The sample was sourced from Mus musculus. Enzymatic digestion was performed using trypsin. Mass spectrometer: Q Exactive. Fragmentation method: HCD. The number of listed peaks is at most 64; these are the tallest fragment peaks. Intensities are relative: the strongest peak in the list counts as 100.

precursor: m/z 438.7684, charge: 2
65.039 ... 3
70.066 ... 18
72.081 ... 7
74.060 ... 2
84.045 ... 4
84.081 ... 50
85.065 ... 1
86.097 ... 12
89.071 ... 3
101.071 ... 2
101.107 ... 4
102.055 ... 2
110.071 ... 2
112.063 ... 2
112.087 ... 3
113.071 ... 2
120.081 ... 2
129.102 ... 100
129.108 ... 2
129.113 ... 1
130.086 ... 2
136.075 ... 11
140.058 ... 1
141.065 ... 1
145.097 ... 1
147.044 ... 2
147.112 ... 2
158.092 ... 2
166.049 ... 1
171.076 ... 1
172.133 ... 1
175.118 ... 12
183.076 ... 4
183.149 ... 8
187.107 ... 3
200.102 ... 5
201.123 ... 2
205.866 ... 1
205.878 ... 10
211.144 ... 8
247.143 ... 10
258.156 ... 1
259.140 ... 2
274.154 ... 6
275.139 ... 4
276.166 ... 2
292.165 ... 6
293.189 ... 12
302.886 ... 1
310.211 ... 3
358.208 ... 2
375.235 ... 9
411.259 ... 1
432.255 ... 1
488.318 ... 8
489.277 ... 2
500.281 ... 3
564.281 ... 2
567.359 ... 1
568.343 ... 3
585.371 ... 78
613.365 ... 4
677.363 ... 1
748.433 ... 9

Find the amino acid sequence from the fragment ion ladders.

A neutral mass of 875.522 Da follows from the precursor at m/z 438.7684 with charge 2+.

With water plus a proton (19.018) as the starting point, the y ladder from the C-terminus reads:
y1 175.118: +156.100 = R
y2 276.166: +101.048 = T
y3 375.235: +99.069 = V
y4 488.318: +113.083 = L/I
y5 585.371: +97.053 = P
y6 748.433: +163.062 = Y
From the last y ion to the whole peptide (MH+): 128.10 = K

The matched peptide reads KYPLVTR and has a calculated mass of 875.523 Da. These steps cannot tell L from I.

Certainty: 99%
Fragment matches: 585.37 [y5], 84.08 [Imm-K-NH3], 70.07 [Imm-P], 86.10 [Imm-L/I], 175.12 [y1], 293.19 [y5²⁺], 136.08 [Imm-Y], 748.43 [y6], 375.24 [y3], 211.14 [PL internal], 488.32 [y4], 183.15 [PL-CO internal], 72.08 [Imm-V], 274.15 [b2-H2O], 292.17 [b2], 101.11 [a1], 275.14 [b2-NH3], 568.34 [y5-NH3], 112.09 [Imm-R-NH3], 310.21 [PLV internal], 259.14 [y2-NH3], 358.21 [y3-NH3], 201.12 [VT internal], 74.06 [Imm-T], 276.17 [y2], 158.09 [y1-NH3], 258.16 [y2-H2O], 411.26 [PLVT internal], 567.36 [y5-H2O], 129.11 [Imm-R]